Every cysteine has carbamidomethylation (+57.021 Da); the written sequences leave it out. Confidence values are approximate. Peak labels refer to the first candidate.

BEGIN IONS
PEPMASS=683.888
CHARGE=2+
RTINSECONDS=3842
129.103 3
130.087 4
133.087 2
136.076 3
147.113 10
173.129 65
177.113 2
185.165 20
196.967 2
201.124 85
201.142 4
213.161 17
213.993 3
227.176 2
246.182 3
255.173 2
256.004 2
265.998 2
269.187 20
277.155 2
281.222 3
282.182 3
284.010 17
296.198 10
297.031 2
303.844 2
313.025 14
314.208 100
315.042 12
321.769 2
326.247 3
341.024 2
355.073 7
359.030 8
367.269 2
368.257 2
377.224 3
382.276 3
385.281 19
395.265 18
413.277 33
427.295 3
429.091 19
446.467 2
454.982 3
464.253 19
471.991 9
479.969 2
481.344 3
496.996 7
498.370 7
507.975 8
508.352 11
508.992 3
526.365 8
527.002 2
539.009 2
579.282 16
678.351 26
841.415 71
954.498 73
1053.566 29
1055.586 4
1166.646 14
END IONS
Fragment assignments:
mz,ion
129.10,y1-H2O
130.09,y1-NH3
136.08,Imm-Y
147.11,y1
173.13,a2
185.17,int. LV-CO
201.12,b2
213.16,int. LV
227.18,int. LL
246.18,y2
277.16,int. LY
296.20,b3-H2O
314.21,b3
326.25,int. LLV
377.22,y3
385.28,a4
395.27,b4-H2O
413.28,b4
464.25,y4
498.37,a5
508.35,b5-H2O
526.37,b5
579.28,y5
678.35,y6
841.42,y7
954.50,y8
1053.57,y9
1166.65,y10
Potential peptides:
1. SLLVLYVDSMVK (confidence 99%)
Molecular formula: C63H107N13O18S; Share of listed intensity explained: 79%; Bonds covered: 10 of 11; Source protein: Ran-binding protein 6 (RANBP6, O60518); Position in protein: 484-495; Protein's organism: Homo sapiens; Observed mass: 1365.761 Da; Order taken from the database: S1-L2

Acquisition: Sample from Homo sapiens. Peptides were generated by digestion with trypsin. Fragmentation: HCD.